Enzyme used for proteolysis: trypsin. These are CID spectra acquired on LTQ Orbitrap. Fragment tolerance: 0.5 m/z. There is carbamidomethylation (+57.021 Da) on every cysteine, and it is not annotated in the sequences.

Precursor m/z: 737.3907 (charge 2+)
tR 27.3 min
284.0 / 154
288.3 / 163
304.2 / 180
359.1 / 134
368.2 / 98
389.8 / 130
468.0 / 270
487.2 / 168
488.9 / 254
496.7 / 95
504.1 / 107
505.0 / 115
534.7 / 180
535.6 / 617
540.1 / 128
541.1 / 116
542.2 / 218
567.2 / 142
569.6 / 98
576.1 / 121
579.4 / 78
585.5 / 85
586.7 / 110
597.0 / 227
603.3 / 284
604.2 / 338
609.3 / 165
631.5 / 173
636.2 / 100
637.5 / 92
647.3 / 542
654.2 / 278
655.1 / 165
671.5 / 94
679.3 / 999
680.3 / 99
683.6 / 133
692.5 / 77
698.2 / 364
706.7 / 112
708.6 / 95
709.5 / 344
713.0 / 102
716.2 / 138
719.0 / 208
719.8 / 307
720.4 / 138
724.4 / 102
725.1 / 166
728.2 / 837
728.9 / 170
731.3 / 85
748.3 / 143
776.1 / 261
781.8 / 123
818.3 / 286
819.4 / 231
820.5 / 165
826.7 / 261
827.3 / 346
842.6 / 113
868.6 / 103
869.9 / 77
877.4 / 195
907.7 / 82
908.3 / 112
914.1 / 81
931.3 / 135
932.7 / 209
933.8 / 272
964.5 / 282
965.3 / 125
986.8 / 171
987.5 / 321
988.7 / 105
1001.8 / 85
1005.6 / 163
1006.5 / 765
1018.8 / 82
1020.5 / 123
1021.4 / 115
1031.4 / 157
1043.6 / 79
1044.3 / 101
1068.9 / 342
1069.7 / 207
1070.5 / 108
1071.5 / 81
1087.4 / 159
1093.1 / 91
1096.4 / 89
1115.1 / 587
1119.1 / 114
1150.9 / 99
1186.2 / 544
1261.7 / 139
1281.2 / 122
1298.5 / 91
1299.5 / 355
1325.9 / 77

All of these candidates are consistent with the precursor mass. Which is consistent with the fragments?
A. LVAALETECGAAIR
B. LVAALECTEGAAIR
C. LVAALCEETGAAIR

LVAALETECGAAIR, option A.

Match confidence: 99%
Assignments:
mz,ion
728.2,prec-H2O 2+
1006.5,y9
1186.2,b12
647.3,y6
698.2,b7
1299.5,b13
827.3,b8
987.5,b9
468.0,b5
776.1,y7
597.0,b6
877.4,y8
487.2,y5
284.0,b3
359.1,y3
1044.3,b10
579.4,b6-H2O